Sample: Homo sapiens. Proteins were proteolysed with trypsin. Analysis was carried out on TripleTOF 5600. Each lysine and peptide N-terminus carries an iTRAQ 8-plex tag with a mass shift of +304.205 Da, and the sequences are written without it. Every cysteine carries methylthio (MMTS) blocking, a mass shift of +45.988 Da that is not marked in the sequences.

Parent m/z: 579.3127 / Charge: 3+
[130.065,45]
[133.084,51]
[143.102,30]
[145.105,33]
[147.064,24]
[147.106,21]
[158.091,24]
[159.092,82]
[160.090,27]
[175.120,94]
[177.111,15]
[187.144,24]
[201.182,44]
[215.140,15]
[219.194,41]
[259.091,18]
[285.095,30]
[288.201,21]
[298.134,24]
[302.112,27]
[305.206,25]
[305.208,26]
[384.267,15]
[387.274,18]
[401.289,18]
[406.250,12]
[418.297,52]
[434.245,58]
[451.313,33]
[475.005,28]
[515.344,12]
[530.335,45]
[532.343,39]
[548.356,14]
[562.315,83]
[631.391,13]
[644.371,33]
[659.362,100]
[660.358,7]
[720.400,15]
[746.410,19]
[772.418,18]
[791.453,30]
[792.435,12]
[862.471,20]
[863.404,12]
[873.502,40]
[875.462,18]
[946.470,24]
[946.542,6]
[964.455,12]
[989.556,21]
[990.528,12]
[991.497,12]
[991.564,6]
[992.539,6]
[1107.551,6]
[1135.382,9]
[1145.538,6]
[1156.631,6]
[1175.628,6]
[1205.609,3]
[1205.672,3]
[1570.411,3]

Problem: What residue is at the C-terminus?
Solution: Arginine [R].

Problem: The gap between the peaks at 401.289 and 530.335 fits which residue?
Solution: Taking the difference yields 129.046, in agreement with glutamate (E), residue mass 129.043.

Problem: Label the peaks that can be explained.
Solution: 175.120 is y1+ | 288.201 is y2+ | 401.289 is y3+ | 530.335 is y4+ | 659.362 is y5+ | 873.502 is y7+ | 562.315 is b2+ | 863.404 is b4+ | 964.455 is b5+ | 158.091 is y1-NH3+ | 384.267 is y3-NH3+ | 946.470 is b5-H2O+ | 720.400 is a3+ | 159.092 is Imm-W

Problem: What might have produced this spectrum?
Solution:
- EQWDTIEELIR 99%

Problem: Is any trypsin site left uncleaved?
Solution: None present.